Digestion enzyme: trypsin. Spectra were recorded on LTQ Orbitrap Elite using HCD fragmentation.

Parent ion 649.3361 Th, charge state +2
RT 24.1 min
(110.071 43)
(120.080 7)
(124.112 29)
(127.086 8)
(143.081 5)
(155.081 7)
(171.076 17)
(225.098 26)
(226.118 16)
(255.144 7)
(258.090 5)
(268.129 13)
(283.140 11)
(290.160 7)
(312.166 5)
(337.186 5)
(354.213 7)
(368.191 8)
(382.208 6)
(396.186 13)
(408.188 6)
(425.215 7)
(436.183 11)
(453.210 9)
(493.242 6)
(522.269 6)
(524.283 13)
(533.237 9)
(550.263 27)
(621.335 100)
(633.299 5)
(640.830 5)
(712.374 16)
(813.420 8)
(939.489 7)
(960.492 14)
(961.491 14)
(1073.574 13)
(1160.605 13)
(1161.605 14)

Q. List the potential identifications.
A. HSIFTPQTNPR
How sure: 99%

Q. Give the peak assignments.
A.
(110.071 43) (imm. H)
(120.080 7) (imm. F)
(124.112 29) (?)
(127.086 8) (?)
(143.081 5) (?)
(155.081 7) (?)
(171.076 17) (?)
(225.098 26) (b2)
(226.118 16) (?)
(255.144 7) (y2-NH3)
(258.090 5) (?)
(268.129 13) (?)
(283.140 11) (?)
(290.160 7) (?)
(312.166 5) (?)
(337.186 5) (?)
(354.213 7) (?)
(368.191 8) (?)
(382.208 6) (?)
(396.186 13) (?)
(408.188 6) (?)
(425.215 7) (?)
(436.183 11) (?)
(453.210 9) (?)
(493.242 6) (?)
(522.269 6) (?)
(524.283 13) (?)
(533.237 9) (?)
(550.263 27) (?)
(621.335 100) (?)
(633.299 5) (?)
(640.830 5) (?)
(712.374 16) (y6)
(813.420 8) (y7)
(939.489 7) (?)
(960.492 14) (y8)
(961.491 14) (y8 13C)
(1073.574 13) (y9)
(1160.605 13) (y10)
(1161.605 14) (y10 13C)

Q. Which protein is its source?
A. Plasminogen (Plg, P20918), residues 513 to 523.